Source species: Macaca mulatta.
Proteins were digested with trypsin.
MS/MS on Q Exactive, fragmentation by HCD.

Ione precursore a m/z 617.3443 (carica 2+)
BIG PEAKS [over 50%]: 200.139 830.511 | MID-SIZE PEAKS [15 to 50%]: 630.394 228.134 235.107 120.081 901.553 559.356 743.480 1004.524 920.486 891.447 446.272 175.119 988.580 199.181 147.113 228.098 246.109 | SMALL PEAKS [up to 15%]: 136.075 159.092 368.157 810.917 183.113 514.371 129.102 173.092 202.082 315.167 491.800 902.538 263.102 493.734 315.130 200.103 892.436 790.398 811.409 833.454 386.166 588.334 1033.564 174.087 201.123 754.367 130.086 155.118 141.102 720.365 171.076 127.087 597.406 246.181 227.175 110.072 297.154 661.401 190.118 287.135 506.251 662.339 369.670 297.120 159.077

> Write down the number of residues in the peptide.
The peptide is 13 residues long.

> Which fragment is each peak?
y1 (175.119), y4 (446.272), y5 (559.356), y6 (630.394), y7 (743.480), y8 (830.511), y9 (901.553), y10 (988.580), b3 (246.109), b3-H2O (228.098), b4-H2O (315.130), b5-H2O (386.166)

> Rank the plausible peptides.
SGTSASLAITGLR
Estimated confidence: 99%
Other possibilities: -

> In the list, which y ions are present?
y1, y4, y5, y6, y7, y8, y9 and y10.